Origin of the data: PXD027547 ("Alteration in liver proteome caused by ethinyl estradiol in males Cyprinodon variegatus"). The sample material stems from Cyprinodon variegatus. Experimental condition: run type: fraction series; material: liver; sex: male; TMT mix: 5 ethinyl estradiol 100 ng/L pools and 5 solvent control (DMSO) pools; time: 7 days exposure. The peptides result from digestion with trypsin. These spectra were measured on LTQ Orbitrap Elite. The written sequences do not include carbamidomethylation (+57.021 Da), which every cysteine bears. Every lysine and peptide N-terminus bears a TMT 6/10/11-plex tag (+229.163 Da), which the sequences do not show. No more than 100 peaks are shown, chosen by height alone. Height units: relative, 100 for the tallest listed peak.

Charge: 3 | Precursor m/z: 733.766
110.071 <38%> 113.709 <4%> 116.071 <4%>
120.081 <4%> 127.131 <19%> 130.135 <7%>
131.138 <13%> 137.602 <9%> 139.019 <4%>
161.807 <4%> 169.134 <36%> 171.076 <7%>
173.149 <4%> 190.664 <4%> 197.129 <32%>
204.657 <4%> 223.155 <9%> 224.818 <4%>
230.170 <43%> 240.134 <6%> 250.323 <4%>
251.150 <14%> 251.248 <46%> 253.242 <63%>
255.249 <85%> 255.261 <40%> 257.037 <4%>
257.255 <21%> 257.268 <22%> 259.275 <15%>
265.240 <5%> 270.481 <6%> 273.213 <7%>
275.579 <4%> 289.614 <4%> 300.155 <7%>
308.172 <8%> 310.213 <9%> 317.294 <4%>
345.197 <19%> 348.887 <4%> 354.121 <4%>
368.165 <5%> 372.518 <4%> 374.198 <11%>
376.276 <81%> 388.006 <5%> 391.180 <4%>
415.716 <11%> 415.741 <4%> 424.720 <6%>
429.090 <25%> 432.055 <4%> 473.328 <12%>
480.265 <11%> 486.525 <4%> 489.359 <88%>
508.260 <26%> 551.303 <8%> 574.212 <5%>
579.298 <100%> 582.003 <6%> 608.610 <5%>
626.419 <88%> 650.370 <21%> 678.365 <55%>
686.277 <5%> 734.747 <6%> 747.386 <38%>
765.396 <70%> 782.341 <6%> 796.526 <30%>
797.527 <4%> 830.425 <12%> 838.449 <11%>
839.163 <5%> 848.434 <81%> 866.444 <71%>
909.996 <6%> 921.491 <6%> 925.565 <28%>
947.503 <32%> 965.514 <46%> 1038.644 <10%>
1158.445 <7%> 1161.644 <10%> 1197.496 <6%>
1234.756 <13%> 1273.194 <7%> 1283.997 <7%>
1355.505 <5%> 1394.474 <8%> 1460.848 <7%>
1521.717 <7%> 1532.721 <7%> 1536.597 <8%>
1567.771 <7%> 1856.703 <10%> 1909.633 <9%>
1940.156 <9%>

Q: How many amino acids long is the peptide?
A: Its length is 16 residues.

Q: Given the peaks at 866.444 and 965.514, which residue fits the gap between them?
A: Measured gap 99.070 versus residue mass 99.068: a match to valine (V).

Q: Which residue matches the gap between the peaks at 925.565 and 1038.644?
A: The spacing comes out at 113.079. That corresponds to leucine or isoleucine (L/I), residue mass 113.084.

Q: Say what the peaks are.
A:
- y1, 376.276
- y2, 489.359
- y3, 626.419
- y5, 796.526
- y6, 925.565
- y7, 1038.644
- b1, 345.197
- b2, 508.260
- b3, 579.298
- b4, 678.365
- b5, 765.396
- b6, 866.444
- b7, 965.514
- b9, 1161.644
- b5-H2O, 747.386
- b6-H2O, 848.434
- b7-H2O, 947.503
- a2, 480.265
- a3, 551.303
- a4, 650.370
- a6, 838.449
- internal-VP-CO, 169.134
- internal-VP, 197.129
- internal-LH-CO, 223.155
- internal-LH, 251.150
- internal-LEG, 300.155
- internal-GLH, 308.172
- internal-PVL, 310.213
- Imm-H, 110.071
- tag ion, 230.170
- reporter ion, 127.131
- reporter ion, 130.135
- reporter ion, 131.138
- y5 M+1, 797.527

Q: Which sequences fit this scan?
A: DYAVSTVPVLEGLHLK
Estimated probability: 0.99

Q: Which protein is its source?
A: Dimethylarginine dimethylaminohydrolase 1 (A0A3Q2DQJ3), residues 157 to 172.

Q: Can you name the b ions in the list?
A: b1, b2, b3, b4, b5, b6, b7 and b9.